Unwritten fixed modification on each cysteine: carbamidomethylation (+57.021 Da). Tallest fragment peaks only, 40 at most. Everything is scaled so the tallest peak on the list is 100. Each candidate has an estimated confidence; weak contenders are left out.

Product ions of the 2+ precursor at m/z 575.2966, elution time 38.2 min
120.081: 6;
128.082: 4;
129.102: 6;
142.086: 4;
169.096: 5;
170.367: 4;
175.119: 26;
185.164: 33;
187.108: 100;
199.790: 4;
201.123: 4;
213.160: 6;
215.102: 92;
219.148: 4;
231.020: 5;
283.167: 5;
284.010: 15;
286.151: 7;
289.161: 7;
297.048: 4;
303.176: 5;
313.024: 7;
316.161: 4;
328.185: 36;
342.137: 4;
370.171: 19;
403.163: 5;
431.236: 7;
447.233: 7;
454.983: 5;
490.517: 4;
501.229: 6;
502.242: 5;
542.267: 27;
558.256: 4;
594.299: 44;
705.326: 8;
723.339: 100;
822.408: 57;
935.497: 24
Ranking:
- DVLVEYQQR (99%)
Chemical formula: C50H80N14O17 | Precursor mass error: -3.4 ppm | Intensity explained: 76% | Cleavages seen: 7 of 8 | Protein match: Uridine phosphorylase 2 (UPP2, O95045) | Organism: Homo sapiens | Observed mass: 1148.579 Da
Explained peaks:
y1	175.119
internal-VL-28	185.164
a2	187.108
internal-VL	213.160
b2	215.102
y2-17	286.151
y2	303.176
b3	328.185
y3	431.236
y4	594.299
y5-18	705.326
y5	723.339
y6	822.408
y7	935.497

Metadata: The biological source of the sample is Homo sapiens. Peptide fragmentation: HCD.